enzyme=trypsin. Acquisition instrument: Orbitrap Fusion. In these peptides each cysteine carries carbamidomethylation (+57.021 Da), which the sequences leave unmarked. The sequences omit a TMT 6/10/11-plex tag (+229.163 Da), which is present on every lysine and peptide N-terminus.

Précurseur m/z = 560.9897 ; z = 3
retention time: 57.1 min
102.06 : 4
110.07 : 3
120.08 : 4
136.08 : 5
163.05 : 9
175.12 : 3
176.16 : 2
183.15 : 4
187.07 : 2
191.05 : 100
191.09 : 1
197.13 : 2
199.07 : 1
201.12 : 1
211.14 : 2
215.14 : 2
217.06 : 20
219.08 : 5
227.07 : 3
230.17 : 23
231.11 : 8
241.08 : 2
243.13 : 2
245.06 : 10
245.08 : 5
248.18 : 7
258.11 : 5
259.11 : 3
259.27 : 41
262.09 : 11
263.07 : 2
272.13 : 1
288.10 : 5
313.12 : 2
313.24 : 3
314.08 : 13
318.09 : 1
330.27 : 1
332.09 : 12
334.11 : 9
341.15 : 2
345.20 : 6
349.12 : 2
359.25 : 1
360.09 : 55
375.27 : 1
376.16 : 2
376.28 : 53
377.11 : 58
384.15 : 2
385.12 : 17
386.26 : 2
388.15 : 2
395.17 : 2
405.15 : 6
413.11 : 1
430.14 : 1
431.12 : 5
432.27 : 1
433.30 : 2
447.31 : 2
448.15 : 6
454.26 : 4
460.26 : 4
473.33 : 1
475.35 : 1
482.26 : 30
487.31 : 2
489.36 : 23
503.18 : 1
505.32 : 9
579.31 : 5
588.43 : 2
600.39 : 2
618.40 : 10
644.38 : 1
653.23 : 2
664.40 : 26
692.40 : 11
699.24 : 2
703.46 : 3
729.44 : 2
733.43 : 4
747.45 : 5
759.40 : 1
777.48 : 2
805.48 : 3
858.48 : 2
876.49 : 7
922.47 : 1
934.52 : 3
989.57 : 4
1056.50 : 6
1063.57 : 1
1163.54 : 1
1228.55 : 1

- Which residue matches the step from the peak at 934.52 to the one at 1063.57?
  A gap of 129.05 fits glutamate (E), residue mass 129.04.

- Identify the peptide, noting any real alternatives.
  #1 DHPLIEELEK (confident, 99%)

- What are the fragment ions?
  102.06  imm(E)
110.07  imm(H)
230.17  cleaved tag
345.20  b1
359.25  y1-NH3
376.28  y1
454.26  a2
482.26  b2
487.31  y2-H2O
505.32  y2
579.31  b3
600.39  y3-H2O
618.40  y3
664.40  a4
692.40  b4
729.44  y4-H2O
747.45  y4
777.48  a5
805.48  b5
858.48  y5-H2O
876.49  y5
934.52  b6
989.57  y6
1063.57  b7

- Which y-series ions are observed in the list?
  y1, y2, y3, y4, y5 and y6.